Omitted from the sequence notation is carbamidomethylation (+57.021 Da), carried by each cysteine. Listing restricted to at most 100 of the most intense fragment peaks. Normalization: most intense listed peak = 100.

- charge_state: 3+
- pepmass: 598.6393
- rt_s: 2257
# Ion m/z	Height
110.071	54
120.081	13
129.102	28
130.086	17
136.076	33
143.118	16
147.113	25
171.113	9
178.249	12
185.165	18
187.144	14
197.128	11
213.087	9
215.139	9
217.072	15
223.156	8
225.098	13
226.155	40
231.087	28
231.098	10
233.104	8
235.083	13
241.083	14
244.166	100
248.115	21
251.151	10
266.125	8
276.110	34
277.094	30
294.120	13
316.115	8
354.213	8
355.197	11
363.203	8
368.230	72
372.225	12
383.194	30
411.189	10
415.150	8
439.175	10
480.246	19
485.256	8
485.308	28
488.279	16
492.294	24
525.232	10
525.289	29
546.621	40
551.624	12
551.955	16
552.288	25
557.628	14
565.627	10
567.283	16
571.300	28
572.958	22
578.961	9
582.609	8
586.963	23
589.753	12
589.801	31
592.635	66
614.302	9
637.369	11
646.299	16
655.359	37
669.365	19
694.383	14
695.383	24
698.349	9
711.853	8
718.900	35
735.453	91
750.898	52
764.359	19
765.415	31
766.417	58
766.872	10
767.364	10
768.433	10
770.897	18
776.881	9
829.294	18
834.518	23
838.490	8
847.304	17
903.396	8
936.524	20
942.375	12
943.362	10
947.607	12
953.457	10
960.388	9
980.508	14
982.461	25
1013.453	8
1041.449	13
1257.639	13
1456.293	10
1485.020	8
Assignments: {"y1 +K": 147.113, "y2 +P": 244.166, "y3 +Q": 372.225, "y4 +L": 485.308, "y6 +HL": 735.453, "y6²⁺": 368.230, "y7 +V": 834.518, "y8 +L": 947.607, "y11²⁺ +NEM[Oxidation]": 669.365, "y12²⁺ +Y": 750.898, "y13³⁺ +H": 546.621, "b2 +[Acetyl]-NH": 294.120, "b6": 847.304, "b7 +L": 960.388, "y1-H2O": 129.102, "y1-NH3": 130.086, "y2-H2O": 226.155, "y3-H2O": 354.213, "y3-NH3": 355.197, "y11-CH4SO²⁺": 637.369, "y12-CH4SO²⁺": 718.900, "b2-H2O": 276.110, "b2-NH3": 277.094, "b3-H2O": 439.175, "b6-H2O": 829.294, "b6-H2O²⁺": 415.150, "b7-H2O": 942.375, "b7-NH3": 943.362, "b8-H2O": 1041.449, "b9-H2O²⁺": 589.753, "b10-H2O²⁺": 646.299, "b12-H2O²⁺": 766.872, "b12-NH3²⁺": 767.364, "a2": 266.125, "p-H2O³⁺": 592.635, "internal HL-CO": 223.156, "internal HL": 251.151, "internal HLLQ": 492.294, "Imm-H": 110.071, "Imm-Y": 136.076}
First choice: [Acetyl]-NHYNEM[Oxidation]LVHLLQPK
Probability: 0.80
Measured neutral mass: 1792.896 Da

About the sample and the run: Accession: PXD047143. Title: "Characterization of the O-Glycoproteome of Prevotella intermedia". Species of origin: Prevotella intermedia ATCC 25611 = DSM 20706. Recorded for this sample: strain: ATCC 25611. The proteins underwent trypsin digestion. Source instrument: Orbitrap Fusion Lumos.